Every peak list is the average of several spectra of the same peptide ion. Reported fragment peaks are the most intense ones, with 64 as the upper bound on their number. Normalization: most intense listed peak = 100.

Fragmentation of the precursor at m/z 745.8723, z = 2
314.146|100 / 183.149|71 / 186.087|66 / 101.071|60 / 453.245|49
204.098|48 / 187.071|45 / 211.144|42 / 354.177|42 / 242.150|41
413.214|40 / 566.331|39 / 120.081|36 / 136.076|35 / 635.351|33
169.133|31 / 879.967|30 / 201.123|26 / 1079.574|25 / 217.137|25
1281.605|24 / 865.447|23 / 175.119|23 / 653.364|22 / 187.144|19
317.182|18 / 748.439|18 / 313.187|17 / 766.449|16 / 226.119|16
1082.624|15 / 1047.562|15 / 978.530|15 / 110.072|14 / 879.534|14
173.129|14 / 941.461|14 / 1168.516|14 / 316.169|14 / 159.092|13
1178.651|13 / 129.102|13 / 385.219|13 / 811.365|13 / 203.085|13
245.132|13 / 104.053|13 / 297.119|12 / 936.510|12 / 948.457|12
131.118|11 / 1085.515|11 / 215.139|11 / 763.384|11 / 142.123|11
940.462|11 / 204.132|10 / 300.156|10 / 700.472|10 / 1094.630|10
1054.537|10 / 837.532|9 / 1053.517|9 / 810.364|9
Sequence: PILDEIADEYQGK - 90%
Mods: none | Calculated mass: 1489.7300 Da | Matched intensity: 16% | Order not shown by the fragments: P1-I2, L3-I6, A7-Q11, G12-K13
Identified fragments:
101.071 → Q immonium
129.102 → y1-18
136.076 → Y immonium
183.149 → a2
204.132 → y2
211.144 → b2
810.364 → y7

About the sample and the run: The sample was obtained from Escherichia coli. The fragmentation method was HCD.